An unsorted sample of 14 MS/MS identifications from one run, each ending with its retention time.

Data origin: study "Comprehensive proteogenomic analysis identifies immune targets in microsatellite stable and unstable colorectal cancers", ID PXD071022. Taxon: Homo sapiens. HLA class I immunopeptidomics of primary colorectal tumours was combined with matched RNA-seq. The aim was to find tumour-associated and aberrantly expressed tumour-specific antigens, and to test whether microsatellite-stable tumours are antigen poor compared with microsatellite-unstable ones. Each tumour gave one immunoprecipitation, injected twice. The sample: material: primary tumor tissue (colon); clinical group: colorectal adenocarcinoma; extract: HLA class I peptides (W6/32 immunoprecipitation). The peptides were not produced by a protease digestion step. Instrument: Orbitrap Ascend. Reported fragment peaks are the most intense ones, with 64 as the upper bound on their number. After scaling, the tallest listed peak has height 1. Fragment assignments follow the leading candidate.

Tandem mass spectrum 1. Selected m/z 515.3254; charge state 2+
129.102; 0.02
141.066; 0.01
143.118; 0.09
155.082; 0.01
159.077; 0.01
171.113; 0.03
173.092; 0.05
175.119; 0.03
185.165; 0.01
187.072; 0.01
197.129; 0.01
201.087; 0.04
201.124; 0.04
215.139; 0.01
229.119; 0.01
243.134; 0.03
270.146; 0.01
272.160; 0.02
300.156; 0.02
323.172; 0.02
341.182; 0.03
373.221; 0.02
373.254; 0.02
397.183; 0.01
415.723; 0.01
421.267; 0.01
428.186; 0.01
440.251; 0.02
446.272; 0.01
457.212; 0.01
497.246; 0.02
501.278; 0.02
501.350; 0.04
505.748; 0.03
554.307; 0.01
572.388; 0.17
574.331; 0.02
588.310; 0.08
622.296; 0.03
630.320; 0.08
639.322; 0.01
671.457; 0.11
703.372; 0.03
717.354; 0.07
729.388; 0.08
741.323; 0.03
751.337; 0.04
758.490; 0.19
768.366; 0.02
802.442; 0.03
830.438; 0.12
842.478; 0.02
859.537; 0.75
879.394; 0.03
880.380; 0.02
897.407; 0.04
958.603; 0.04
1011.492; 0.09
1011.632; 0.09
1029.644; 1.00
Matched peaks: 175.119 is y1 +R; 373.254 is y3 +VV; 501.350 is y4 +K; 572.388 is y5 +A; 671.457 is y6 +V; 758.490 is y7 +S; 859.537 is y8 +T; 958.603 is y9 +V; 171.113 is b2 +AV; 272.160 is b3 +T; 421.267 is y8-18^2; 341.182 is b4-18; 440.251 is b5-18; 143.118 is a2; 1029.644 is precursor
Top hit: AVTSVAKVVR
Conf.: confident
tR = 32.8 min

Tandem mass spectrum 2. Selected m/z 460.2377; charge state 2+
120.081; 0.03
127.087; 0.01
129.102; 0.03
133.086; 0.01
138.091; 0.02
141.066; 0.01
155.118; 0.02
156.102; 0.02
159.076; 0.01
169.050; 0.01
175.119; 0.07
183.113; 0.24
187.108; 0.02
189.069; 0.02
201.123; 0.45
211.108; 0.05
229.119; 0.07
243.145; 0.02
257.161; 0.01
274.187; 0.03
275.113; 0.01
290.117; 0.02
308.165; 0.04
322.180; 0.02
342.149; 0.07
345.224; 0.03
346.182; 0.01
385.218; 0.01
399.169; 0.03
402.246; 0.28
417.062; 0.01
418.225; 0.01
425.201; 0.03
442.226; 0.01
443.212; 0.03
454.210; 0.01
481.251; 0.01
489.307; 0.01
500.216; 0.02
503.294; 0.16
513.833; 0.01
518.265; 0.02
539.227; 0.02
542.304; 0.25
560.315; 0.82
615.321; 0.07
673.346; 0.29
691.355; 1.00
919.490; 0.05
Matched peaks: 175.119 is y1 +R; 274.187 is y2 +V; 345.224 is y3 +A; 402.246 is y4 +G; 503.294 is y5 +T; 560.315 is y6 +G; 691.355 is y7 +M; 346.182 is y7^2; 229.119 is b2 +EV; 257.161 is y2-17; 385.218 is y4-17; 243.145 is y5-18^2; 542.304 is y6-18; 673.346 is y7-18; 211.108 is b2-18; 342.149 is b3-18; 399.169 is b4-18; 500.216 is b5-18; 201.123 is a2; 141.066 is int. GT-18; 159.076 is int. GT; 189.069 is int. MG; 290.117 is int. MGT
Top hit: EVMGTGAVR
Conf.: confident
tR = 30.2 min

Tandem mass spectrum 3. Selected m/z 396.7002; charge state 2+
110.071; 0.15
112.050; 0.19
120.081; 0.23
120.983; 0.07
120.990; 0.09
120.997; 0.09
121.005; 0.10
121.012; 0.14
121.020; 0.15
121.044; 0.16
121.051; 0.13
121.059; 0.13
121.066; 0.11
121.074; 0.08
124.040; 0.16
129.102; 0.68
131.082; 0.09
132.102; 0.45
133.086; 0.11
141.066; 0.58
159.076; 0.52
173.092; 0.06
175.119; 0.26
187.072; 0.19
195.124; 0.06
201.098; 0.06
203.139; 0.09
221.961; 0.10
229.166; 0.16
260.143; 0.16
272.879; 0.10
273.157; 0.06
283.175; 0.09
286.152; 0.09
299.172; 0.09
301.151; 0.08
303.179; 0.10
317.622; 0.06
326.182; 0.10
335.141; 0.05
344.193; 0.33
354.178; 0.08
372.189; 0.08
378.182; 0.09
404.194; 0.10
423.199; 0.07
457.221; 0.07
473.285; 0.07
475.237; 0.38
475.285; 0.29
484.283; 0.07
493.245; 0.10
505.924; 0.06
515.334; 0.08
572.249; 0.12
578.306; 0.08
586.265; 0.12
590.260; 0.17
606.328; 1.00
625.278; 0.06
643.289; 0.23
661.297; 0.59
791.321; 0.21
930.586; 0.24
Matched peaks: 132.102 is y1 +I; 203.139 is y2 +A; 475.285 is y5 +KGS; 606.328 is y6 +M; 187.072 is b2 +GE; 590.260 is b6; 661.297 is b7 +A; 572.249 is b6-18; 643.289 is b7-18; 159.076 is a2; 273.157 is int. KGS; 344.193 is int. KGSA; 404.194 is int. MKGS
Top hit: GEMKGSAI
Conf.: fairly confident
tR = 25.4 min

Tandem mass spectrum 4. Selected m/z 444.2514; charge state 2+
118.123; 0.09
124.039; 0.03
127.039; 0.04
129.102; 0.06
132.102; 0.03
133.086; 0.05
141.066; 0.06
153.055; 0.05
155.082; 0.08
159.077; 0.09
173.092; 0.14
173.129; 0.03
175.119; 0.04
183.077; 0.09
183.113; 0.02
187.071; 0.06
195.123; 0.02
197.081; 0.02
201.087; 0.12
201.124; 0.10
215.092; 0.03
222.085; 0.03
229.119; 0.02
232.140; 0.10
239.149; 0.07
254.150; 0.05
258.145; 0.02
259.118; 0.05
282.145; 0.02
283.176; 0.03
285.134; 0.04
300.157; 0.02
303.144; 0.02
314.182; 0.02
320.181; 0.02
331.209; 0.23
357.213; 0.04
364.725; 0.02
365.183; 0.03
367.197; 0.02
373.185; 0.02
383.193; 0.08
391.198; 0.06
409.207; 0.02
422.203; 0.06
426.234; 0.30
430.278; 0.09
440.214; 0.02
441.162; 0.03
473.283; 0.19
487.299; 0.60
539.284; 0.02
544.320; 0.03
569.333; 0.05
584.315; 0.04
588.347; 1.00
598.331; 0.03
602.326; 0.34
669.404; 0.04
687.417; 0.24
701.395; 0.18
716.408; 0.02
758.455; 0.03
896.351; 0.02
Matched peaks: 175.119 is y1 +R; 232.140 is y2 +G; 331.209 is y3 +V; 430.278 is y4 +V; 487.299 is y5 +G; 588.347 is y6 +T; 687.417 is y7 +V; 758.455 is y8 +A; 201.087 is b2 +EA; 300.157 is b3 +V; 314.182 is y3-17; 669.404 is y7-18; 183.077 is b2-18; 282.145 is b3-18; 383.193 is b4-18; 440.214 is b5-18; 539.284 is b6-18; 173.092 is a2; 141.066 is int. TG-18; 159.077 is int. TG; 173.129 is int. VT-28; 183.113 is int. VT-18; 201.124 is int. VT; 258.145 is int. VTG; 357.213 is int. VTGV
Top hit: EAVTGVVGR
Conf.: confident
tR = 33.1 min

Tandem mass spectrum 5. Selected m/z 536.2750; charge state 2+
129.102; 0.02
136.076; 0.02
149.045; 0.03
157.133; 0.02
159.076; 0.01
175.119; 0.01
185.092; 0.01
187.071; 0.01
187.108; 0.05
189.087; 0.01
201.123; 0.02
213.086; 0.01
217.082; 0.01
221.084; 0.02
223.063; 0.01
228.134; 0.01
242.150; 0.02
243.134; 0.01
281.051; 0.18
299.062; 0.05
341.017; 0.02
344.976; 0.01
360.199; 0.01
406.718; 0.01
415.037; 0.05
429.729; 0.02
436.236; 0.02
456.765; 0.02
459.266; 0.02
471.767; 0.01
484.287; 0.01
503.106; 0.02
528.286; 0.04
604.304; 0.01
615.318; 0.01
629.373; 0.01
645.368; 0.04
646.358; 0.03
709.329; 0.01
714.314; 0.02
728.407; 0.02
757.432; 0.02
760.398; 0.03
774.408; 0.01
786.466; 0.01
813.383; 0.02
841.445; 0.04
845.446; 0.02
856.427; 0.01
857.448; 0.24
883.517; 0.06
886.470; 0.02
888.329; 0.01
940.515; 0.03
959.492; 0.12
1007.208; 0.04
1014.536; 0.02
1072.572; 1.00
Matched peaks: 175.119 is y1 +R; 360.199 is y3 +QG; 459.266 is y4 +V; 645.368 is y6 +SV; 760.398 is y7 +D; 857.448 is y8 +P; 187.108 is a2
Top hit: DVPDSVVQGR
Conf.: confident
tR = 39.9 min

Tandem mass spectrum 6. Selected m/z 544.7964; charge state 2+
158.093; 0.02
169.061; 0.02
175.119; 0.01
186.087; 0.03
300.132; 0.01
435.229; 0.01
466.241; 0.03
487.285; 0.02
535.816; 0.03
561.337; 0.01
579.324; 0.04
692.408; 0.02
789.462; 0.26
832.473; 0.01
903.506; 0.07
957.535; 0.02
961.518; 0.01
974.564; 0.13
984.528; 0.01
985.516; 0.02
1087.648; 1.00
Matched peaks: 175.119 is y1 +R; 466.241 is y3 +YQ; 579.324 is y4 +I; 692.408 is y5 +L; 789.462 is y6 +P; 903.506 is y7 +N; 186.087 is b2 +NA; 300.132 is b3 +N; 169.061 is b2-17; 158.093 is a2
Top hit: NANPLIYQR
Conf.: confident
tR = 50.7 min

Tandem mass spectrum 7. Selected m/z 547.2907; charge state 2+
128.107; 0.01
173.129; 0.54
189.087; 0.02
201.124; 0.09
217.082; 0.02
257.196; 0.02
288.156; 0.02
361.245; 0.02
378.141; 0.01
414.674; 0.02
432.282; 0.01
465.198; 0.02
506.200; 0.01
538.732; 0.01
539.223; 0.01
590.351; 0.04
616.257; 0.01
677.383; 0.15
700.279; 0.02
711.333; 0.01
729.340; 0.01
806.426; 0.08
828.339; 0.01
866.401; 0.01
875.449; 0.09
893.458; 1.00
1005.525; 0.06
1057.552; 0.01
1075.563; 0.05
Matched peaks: 361.245 is y3 +TLK; 432.282 is y4 +A; 590.351 is y6 +GT; 677.383 is y7 +S; 806.426 is y8 +E; 893.458 is y9 +S; 201.124 is b2 +TV; 288.156 is b3 +S; 875.449 is y9-18; 173.129 is a2; 189.087 is int. SE-28; 217.082 is int. SE
Top hit: TVSESGTATLK
Conf.: confident
tR = 25.8 min

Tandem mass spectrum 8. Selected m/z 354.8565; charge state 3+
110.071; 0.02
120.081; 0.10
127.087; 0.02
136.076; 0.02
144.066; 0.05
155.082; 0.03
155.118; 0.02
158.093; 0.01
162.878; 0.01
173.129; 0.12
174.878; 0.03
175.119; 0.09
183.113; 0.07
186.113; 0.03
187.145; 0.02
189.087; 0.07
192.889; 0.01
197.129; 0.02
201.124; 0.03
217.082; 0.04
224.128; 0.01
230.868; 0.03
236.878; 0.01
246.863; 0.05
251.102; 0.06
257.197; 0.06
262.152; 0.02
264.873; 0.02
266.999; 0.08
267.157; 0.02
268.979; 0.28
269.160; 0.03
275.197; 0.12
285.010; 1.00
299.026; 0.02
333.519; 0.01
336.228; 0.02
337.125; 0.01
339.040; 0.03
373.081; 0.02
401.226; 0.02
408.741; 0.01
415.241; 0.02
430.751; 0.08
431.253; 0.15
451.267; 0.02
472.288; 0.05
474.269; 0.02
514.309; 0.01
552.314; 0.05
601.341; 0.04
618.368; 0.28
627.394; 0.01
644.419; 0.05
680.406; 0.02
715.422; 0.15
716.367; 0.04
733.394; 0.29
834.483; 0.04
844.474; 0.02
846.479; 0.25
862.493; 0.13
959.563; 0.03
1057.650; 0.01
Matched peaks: 175.119 is y1 +R; 262.152 is y2 +S; 618.368 is y5 +SLR; 733.394 is y6 +D; 846.479 is y7 +I; 474.269 is y8^2 +T; 217.082 is b2 +DT; 158.093 is y1-17; 401.226 is y3-17; 514.309 is y4-17; 601.341 is y5-17; 716.367 is y6-17; 189.087 is a2
Top hit: DTIDSLRSR
Conf.: confident
tR = 36.5 min

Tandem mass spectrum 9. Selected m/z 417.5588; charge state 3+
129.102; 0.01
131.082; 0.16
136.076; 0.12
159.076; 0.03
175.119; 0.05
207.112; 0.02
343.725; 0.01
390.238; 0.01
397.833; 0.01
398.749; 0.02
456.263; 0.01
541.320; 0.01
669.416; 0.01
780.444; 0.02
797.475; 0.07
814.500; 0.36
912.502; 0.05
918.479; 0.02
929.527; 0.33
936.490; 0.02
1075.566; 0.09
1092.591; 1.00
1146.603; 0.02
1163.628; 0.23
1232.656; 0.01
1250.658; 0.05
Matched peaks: 175.119 is y1 +R; 343.725 is y5^2; 814.500 is y6 +Q; 929.527 is y7 +D; 1092.591 is y8 +Y; 1163.628 is y9 +A; 159.076 is b2 +SA; 541.320 is y4-17; 669.416 is y5-17; 797.475 is y6-17; 912.502 is y7-17; 456.263 is y7-18^2; 1075.566 is y8-17; 1146.603 is y9-17; 131.082 is a2; 1250.658 is precursor; 136.076 is Imm-Y
Top hit: SAYDQKNIRR
Conf.: confident
tR = 17.1 min

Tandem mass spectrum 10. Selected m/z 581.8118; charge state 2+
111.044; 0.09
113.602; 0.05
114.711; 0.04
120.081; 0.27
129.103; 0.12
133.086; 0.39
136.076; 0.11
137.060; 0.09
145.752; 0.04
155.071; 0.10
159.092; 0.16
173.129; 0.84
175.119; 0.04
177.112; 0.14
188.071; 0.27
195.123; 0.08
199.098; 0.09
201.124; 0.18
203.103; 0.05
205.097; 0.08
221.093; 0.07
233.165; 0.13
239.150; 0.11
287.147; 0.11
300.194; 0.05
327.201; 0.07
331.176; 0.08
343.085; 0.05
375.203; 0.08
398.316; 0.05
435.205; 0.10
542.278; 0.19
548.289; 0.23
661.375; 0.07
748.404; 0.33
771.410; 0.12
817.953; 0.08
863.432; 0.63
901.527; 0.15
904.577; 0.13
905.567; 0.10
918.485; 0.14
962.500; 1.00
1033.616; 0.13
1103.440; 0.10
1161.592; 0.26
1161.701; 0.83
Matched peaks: 175.119 is y1 +R; 435.205 is y3 +ME; 548.289 is y4 +L; 661.375 is y5 +I; 748.404 is y6 +S; 863.432 is y7 +D; 962.500 is y8 +V; 201.124 is b2 +SI; 300.194 is b3 +V; 173.129 is a2
Top hit: SIVDSILMER
Conf.: confident
tR = 97.7 min

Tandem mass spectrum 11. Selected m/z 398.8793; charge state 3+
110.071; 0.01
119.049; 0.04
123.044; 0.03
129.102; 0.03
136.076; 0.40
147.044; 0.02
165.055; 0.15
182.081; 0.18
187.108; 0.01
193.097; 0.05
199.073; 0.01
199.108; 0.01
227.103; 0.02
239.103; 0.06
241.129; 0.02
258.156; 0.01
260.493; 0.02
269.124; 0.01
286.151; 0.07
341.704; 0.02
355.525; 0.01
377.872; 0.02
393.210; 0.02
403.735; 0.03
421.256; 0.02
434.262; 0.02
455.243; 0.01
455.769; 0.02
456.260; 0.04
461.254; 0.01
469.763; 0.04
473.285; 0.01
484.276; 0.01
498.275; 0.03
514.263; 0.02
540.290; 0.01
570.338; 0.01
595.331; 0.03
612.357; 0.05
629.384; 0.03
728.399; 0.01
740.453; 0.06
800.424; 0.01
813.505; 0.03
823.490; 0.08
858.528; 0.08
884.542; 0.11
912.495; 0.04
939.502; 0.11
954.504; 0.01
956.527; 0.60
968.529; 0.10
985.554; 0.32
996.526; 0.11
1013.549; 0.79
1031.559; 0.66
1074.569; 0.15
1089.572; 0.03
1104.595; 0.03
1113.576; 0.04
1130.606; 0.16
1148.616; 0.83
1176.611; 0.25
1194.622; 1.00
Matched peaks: 182.081 is y1 +Y; 239.103 is y2 +G; 455.243 is y8^2; 286.151 is b2 +RE; 456.260 is b4 +LG; 612.357 is b5 +R; 740.453 is b6 +K; 421.256 is b7^2 +T; 956.527 is b8 +D; 1013.549 is b9 +G; 269.124 is b2-17; 595.331 is b5-17; 823.490 is b7-18; 939.502 is b8-17; 469.763 is b8-18^2; 996.526 is b9-17; 498.275 is b9-18^2; 258.156 is a2; 985.554 is a9; 1194.622 is precursor; 136.076 is Imm-Y
Top hit: RELGRKTDGY
Conf.: confident
tR = 17.6 min

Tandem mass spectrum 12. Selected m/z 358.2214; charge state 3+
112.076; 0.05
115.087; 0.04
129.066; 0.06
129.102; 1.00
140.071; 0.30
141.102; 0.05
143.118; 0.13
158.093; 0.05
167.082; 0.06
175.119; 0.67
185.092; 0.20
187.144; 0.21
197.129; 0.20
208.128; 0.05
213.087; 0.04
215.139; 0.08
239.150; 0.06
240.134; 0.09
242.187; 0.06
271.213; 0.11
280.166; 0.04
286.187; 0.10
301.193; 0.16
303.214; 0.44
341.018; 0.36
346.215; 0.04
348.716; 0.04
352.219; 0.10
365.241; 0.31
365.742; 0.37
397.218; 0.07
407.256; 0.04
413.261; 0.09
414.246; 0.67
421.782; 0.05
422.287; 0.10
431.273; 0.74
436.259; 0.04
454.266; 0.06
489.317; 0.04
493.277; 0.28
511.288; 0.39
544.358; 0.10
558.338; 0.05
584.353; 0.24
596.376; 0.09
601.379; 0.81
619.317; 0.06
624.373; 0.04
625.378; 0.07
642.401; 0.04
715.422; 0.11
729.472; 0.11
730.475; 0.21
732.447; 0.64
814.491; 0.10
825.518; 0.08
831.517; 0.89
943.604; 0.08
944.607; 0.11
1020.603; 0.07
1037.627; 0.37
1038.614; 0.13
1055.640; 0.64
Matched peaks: 175.119 is y1 +R; 303.214 is y2 +K; 431.273 is y3 +Q; 544.358 is y4 +I; 601.379 is y5 +G; 301.193 is y5^2; 729.472 is y6 +K; 365.241 is y6^2; 421.782 is y7^2 +I; 943.604 is y8 +T; 158.093 is y1-17; 286.187 is y2-17; 413.261 is y3-18; 414.246 is y3-17; 584.353 is y5-17; 213.087 is b2-18; 454.266 is b4-18; 511.288 is b5-18; 624.373 is b6-18; 352.219 is precursor-18^3; 187.144 is int. TI-28; 197.129 is int. TI-18; 215.139 is int. TI; 242.187 is int. IK
Top hit: ETIKGIQKR
Conf.: confident
Probable second peptide in the scan: EIVSRVSKR, 3+, precursor 358.55. Ions: 489.317 is y4; 732.447 is y6; 831.517 is y7; 944.607 is y8
tR = 16.6 min

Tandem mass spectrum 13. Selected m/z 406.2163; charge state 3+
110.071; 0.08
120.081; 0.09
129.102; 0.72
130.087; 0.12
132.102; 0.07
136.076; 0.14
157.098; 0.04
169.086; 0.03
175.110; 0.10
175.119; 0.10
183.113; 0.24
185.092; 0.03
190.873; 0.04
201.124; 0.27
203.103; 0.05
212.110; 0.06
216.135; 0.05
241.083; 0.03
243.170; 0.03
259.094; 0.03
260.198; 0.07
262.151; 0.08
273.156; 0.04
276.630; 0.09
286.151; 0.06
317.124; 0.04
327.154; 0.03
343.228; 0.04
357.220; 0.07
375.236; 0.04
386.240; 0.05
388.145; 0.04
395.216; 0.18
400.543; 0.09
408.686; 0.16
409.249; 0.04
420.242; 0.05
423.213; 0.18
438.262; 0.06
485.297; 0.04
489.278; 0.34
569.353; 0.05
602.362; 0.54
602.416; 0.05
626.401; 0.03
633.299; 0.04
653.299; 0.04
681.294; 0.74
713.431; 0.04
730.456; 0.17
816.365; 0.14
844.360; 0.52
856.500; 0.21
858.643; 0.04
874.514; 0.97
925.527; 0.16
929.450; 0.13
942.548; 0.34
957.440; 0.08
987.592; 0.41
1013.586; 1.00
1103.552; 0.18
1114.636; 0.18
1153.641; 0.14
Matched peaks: 132.102 is y1 +L; 260.198 is y2 +K; 286.151 is b2 +RE; 423.213 is b3 +H; 212.110 is b3^2; 276.630 is b4^2 +E; 681.294 is b5 +E; 844.360 is b6 +Y; 957.440 is b7 +L; 243.170 is y2-17; 203.103 is b3-18^2; 395.216 is a3; 653.299 is a5; 816.365 is a6; 929.450 is a7; 400.543 is precursor-17^3; 110.071 is Imm-H; 136.076 is Imm-Y
Top hit: REHEEYLKL
Conf.: confident
Probable second peptide in the scan: EVIGSKLNISR, 3+, precursor 405.91. Ions: 175.119 is y1; 262.151 is y2; 375.236 is y3; 489.278 is y4; 602.362 is y5; 730.456 is y6; 874.514 is y8; 987.592 is y9
tR = 50.3 min

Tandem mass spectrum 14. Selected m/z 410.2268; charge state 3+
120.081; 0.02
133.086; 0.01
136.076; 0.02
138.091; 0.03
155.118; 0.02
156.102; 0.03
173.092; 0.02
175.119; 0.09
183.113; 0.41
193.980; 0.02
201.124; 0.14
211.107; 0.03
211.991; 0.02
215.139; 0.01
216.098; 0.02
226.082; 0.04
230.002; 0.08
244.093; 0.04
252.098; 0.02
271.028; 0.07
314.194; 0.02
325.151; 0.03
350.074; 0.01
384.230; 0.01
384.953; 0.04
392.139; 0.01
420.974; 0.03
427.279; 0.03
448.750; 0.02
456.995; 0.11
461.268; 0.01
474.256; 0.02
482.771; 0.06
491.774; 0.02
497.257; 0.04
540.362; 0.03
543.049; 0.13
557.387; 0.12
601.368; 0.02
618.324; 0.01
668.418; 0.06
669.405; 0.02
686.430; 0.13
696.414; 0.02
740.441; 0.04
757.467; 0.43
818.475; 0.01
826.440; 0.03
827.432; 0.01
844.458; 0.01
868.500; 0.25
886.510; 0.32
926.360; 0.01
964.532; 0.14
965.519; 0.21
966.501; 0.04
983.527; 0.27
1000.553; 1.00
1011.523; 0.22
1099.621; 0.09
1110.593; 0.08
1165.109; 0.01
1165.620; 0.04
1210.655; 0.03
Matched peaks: 175.119 is y1 +R; 557.387 is y4 +LLR; 686.430 is y5 +E; 757.467 is y6 +A; 886.510 is y7 +E; 1000.553 is y8 +N; 1099.621 is y9 +V; 314.194 is y2-17; 427.279 is y3-17; 540.362 is y4-17; 668.418 is y5-18; 669.405 is y5-17; 740.441 is y6-17; 868.500 is y7-18; 983.527 is y8-17; 491.774 is y8-18^2; 211.107 is b2-18; 325.151 is b3-18; 201.124 is a2; 216.098 is int. NE-28; 226.082 is int. NE-18; 244.093 is int. NE
Top hit: EVNEAELLRR
Conf.: confident
tR = 50.7 min